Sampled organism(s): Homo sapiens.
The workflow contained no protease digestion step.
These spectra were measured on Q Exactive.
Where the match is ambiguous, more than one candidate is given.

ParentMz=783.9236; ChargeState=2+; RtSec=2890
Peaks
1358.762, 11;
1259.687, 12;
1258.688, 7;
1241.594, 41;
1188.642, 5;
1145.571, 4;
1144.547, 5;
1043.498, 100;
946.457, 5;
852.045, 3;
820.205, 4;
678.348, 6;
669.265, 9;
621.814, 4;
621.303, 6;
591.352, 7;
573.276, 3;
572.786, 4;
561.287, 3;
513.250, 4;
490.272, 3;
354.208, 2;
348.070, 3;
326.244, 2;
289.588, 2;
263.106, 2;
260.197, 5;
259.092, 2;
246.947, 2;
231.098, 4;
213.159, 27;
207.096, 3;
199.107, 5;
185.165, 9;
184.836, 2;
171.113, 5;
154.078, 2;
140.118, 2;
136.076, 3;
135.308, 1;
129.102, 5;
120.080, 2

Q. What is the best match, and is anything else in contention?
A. VLLPTPGEAQDADLK
Posterior probability: 99%
Other contenders: nothing close

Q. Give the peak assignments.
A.
m/z 129.102: y1-H2O
m/z 171.113: int. PT-CO
m/z 185.165: a2
m/z 199.107: int. PT
m/z 213.159: b2
m/z 260.197: y2
m/z 326.244: b3
m/z 513.250: y10-H2O^2+
m/z 561.287: y5
m/z 621.303: y12^2+
m/z 946.457: y9
m/z 1043.498: y10
m/z 1144.547: y11
m/z 1241.594: y12

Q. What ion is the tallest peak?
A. m/z 1043.498 corresponds to y10, i.e. the last 10 residues (PGEAQDADLK), charge 1+.

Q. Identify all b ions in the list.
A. b2 and b3.

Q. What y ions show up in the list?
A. y2, y5, y9, y10, y11 and y12.